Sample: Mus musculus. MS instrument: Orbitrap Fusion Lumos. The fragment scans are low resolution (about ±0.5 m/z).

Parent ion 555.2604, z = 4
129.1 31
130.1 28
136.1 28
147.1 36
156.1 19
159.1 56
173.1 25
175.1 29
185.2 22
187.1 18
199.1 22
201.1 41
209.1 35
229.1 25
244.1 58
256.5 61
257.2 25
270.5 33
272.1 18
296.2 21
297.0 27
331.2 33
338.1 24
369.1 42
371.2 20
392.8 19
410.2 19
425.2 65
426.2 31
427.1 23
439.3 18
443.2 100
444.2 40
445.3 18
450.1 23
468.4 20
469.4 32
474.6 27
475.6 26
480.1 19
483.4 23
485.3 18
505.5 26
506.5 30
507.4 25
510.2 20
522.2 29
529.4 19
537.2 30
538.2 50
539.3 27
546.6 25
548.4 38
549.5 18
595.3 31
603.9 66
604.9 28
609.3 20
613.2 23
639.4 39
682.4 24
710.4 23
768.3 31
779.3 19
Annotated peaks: y_1 +K 147.1; y_2 +P 244.1; y_3 +S 331.2; y_4 +H 468.4; y_6 +TL 682.4; b_2 +HA 209.1; b_4 +FS 443.2; b_6 +PV 639.4; b_7 +A 710.4; y_1-H2O 129.1; b_4-H2O 425.2; b_5-H2O 522.2; b_8-H2O 779.3; b_4 iso1 444.2
Peptide call: HAFSPVASVESAS[Phospho]GETLHSPK
ID confidence: moderate
Not ruled out: HAFSPVASVES[Phospho]ASGETLHSPK (very weak); HAFSPVASVESASGET[Phospho]LHSPK (very weak)
The site of the modification is ambiguous.
Measured neutral mass: 2217.012 Da